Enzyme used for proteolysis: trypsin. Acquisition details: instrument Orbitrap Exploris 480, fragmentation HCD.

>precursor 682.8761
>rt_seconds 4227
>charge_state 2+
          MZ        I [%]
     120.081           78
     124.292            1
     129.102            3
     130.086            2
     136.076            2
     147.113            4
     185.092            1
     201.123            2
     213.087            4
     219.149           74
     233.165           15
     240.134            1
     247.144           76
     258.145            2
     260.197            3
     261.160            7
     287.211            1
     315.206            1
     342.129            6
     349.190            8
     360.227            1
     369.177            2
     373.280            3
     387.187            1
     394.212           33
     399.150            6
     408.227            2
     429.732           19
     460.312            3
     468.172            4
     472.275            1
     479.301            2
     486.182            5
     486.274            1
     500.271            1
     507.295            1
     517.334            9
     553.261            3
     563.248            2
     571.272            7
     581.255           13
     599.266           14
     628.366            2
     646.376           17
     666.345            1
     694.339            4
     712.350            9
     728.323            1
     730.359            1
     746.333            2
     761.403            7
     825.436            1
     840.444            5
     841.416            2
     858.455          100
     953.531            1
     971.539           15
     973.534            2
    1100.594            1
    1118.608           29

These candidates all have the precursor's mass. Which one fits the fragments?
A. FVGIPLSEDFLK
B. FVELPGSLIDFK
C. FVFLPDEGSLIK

Pick C, FVFLPDEGSLIK.

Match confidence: 0.99
Ions assigned: 858.455 [y8], 120.081 [imm F], 247.144 [b2], 219.149 [a2], 394.212 [b3], 1118.608 [y10], 429.732 [y8^2], 646.376 [y6], 233.165 [int. FL-28], 971.539 [y9], 599.266 [int. PDEGSL], 517.334 [y5], 261.160 [int. FL], 761.403 [y7], 342.129 [int. PDE], 399.150 [int. PDEG], 486.182 [int. PDEGS], 840.444 [y8-18], 147.113 [y1], 213.087 [int. PD], 373.280 [y3], 460.312 [y4], 260.197 [y2], 129.102 [y1-18], 130.086 [y1-17], 479.301 [a4], 201.123 [int. SL], 628.366 [y6-18], 258.145 [int. GSL], 507.295 [b4], 486.274 [y9^2], 185.092 [int. PD-28], 387.187 [int. EGSL], 953.531 [y9-18], 360.227 [int. VFL], 240.134 [int. GSL-18], 1100.594 [y10-18]